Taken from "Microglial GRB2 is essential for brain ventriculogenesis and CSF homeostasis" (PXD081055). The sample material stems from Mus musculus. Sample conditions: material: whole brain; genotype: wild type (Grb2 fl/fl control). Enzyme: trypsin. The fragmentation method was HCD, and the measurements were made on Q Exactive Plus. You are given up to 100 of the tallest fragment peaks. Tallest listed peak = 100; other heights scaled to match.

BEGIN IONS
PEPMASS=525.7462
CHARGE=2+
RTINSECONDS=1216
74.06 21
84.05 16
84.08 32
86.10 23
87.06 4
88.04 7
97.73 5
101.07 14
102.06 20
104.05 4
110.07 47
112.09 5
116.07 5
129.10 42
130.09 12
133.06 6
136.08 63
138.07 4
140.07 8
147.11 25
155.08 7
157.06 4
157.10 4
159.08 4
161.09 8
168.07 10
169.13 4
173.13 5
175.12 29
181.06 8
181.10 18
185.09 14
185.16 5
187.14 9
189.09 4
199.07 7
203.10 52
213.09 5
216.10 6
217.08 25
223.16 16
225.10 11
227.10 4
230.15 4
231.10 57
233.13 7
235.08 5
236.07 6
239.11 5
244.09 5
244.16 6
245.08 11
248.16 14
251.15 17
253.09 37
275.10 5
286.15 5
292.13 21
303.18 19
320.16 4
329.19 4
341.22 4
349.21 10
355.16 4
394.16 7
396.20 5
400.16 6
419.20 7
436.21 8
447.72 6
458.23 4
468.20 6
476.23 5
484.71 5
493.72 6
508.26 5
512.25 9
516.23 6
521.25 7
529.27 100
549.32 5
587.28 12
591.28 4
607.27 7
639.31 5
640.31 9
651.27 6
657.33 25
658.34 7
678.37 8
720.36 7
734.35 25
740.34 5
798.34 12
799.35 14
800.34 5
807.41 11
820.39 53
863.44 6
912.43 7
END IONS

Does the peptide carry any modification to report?
None to report.

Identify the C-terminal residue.
Arginine, i.e. R.

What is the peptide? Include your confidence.
TEYQPEQR
Reliability: secure, 99%

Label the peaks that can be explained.
74.06: a_1
84.05: Imm-E-H2O
101.07: Imm-Q
102.06: Imm-E
112.09: Imm-R-NH3
136.08: Imm-Y
175.12: y_1
203.10: a_2
213.09: b_2-H2O
231.10: b_2
286.15: y_2-NH3
303.18: y_2
320.16: y_5-H2O++
355.16: int QPE
394.16: b_3
512.25: y_4-NH3
529.27: y_4
639.31: y_5-H2O
640.31: y_5-NH3
657.33: y_5
820.39: y_6

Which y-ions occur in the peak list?
y1, y2, y4, y5 and y6.

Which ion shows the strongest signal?
Peak at m/z 529.27, assigned y_4: the last 4 residues (PEQR), charge 1+.